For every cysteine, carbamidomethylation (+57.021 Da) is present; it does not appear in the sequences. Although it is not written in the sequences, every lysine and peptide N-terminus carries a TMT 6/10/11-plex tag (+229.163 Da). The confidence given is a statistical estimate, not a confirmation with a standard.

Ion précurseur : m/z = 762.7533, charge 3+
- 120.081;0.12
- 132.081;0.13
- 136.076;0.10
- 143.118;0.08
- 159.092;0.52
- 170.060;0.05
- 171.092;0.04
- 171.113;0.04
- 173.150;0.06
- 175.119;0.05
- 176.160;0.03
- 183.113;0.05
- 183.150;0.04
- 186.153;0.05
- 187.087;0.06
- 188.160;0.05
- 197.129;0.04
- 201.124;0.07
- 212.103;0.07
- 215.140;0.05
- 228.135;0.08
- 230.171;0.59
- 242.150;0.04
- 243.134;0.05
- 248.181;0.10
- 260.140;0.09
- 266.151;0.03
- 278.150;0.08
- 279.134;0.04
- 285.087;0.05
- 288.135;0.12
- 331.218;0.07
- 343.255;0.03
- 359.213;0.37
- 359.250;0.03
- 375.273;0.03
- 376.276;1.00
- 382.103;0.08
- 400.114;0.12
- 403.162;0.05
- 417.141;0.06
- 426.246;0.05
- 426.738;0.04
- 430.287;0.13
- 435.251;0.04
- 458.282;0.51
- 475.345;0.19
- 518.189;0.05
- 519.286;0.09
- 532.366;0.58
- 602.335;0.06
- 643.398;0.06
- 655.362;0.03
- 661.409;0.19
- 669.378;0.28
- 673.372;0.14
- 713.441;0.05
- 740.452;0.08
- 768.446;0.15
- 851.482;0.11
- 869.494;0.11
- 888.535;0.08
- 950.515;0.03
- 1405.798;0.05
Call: EVPNVTWDDIGGLEGVK, 99%
Modifications: only the fixed ones
Molecular formula: C97[13C]8H166N22[15N]2O32
Error: +3.1 ppm
Share of listed intensity explained: 75%
Cleavages seen: 10 of 16
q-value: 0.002
Measured neutral mass: 2285.238 Da
Order taken from the database: P3-N4, W7-I10, G11-L13
Fragment matches:
ion	m/z
y1	376.276
y2	475.345
y3	532.366
y4	661.409
y7	888.535
b1	359.213
b2	458.282
b4	669.378
b5	768.446
b6	869.494
y1-NH3	359.250
y4-H2O	643.398
b6-H2O	851.482
a1	331.218
a2	430.287
a5	740.452
int(IG-CO)	143.118
int(IG)	171.113
int(VT-H2O)	183.113
int(VP)	197.129
int(VT)	201.124
int(PN)	212.103
int(LE-CO)	215.140
int(IGG)	228.135
int(LE)	243.134
int(TW-CO)	260.140
int(TW)	288.135
int(TWD)	403.162
int(WDD)	417.141
int(TWDD)	518.189
W immonium	159.092
tag ion	230.171

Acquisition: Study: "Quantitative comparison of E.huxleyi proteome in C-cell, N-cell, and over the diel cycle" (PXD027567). Taxon: Emiliania huxleyi. Digest: trypsin. Instrument and fragmentation method: Q Exactive HF, HCD.